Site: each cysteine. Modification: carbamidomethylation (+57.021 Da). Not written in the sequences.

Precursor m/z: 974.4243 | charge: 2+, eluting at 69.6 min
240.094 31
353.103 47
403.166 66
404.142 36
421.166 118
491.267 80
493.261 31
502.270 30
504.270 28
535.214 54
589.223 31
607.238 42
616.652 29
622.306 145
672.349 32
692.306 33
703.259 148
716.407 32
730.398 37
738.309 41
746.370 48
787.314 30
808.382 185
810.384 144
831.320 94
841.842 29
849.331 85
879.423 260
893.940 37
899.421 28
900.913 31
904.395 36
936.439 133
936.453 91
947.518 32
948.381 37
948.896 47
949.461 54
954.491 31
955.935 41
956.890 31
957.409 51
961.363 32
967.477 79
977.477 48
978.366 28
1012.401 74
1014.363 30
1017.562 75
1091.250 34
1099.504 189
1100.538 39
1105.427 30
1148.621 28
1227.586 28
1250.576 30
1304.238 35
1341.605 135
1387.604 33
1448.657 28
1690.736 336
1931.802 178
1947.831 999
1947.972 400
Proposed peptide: EQYGENQYGAWMNVMK
Assignment confidence: very high, 99%
Theoretical neutral mass: 1946.8291 Da
Precursor error: +2.5 ppm
Matched intensity: 60%
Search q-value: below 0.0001
Order taken from the database: E1-Q2, G4-E5, N13-K16
Peak labels: precursor (1947.831), y14 (1690.736), y7 (879.423), y9 (1099.504), y6 (808.382), b6-H2O (703.259), y5 (622.306), y11 (1341.605), y8 (936.439), b3 (421.166), b7-H2O (831.320), b7 (849.331), y4 (491.267), b8 (1012.401), b3-H2O (403.166), internal-ENQY (535.214), b5 (607.238), b3-NH3 (404.142), y15-H2O++ (900.913), b5-H2O (589.223), b2-H2O (240.094), y10 (1227.586)

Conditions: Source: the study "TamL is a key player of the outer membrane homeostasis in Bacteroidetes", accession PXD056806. Taxon: Flavobacterium johnsoniae. Protease for the digest: trypsin. Instrument of acquisition: timsTOF Pro.